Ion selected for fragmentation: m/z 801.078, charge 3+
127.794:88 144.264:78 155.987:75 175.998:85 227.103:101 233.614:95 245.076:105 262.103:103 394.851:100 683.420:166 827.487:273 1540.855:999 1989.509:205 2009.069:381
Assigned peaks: 262.103 is y2 +QD, 683.420 is b6, 1540.855 is b14, 827.487 is b15²⁺ +L, 2009.069 is b18 +PEE, 245.076 is y2-NH3, 227.103 is internal-PE
Leading candidate: RVQLSVPGILNPHELPEEMQD
Confidence: 90%
Formula: C104H169N29O34S
Theoretical neutral mass: 2400.2107 Da
Cleavages seen: 5 of 20
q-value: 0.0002
Neutral mass: 2400.212 Da

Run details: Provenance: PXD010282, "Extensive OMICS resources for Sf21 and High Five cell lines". Species in the dataset: Spodoptera frugiperda and Trichoplusia ni. Conditions of this sample: strain: High Five; material: cells; extract: tryptic peptides, high pH reversed-phase prefractionated; method: MaxQuant Andromeda peak list, HCD FTMS. Cleavage enzyme: trypsin. Peaks come from MaxQuant's processed lists, in which most multiply charged fragments are given as 1+.